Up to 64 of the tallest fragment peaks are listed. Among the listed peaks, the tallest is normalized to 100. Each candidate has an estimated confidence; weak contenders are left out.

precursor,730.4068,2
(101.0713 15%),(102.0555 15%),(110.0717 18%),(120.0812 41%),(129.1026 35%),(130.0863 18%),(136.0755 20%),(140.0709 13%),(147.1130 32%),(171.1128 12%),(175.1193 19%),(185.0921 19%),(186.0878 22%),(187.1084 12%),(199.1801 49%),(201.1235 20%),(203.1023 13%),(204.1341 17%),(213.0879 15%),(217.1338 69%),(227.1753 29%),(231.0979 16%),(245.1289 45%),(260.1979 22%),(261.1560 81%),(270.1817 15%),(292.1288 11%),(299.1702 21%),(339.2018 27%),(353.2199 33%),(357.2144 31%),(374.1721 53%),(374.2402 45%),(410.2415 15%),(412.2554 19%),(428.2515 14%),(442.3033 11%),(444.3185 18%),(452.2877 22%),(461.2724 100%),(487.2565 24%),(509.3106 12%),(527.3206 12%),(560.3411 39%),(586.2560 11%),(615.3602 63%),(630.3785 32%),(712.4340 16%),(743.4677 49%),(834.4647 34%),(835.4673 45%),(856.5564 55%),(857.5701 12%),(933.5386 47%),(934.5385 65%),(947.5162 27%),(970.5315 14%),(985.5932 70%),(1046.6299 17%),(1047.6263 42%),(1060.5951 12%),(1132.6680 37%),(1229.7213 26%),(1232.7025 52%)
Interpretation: ETPFELIE[+57.0215]ALLK (0.90)
Mass error: +1.4 ppm
Bonds covered: 9 of 11
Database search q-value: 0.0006
Species: Homo sapiens
Measured neutral mass: 1458.799 Da
Residues the ladder does not order: E1-T2, A9-L10
What each peak is: 102.0555: a(1), 120.0812: imm(F), 129.1026: y(1)-18, 130.0863: y(1)-17, 147.1130: y(1), 203.1023: a(2), 213.0879: b(2)-18, 231.0979: b(2), 260.1979: y(2), 374.1721: PFE internal, 444.3185: y(4), 487.2565: PFEL internal, 586.2560: b(5)-18, 615.3602: y(10)(2+), 630.3785: y(5), 743.4677: y(6), 856.5564: y(7), 985.5932: y(8), 1132.6680: y(9), 1229.7213: y(10)

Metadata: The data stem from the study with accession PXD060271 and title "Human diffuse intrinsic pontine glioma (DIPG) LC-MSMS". The analysed material came from Homo sapiens. Experimental condition: material: cells; extract: anti-Flag immunoprecipitation. Cleavage enzyme: trypsin. Measured on Q Exactive HF (HCD).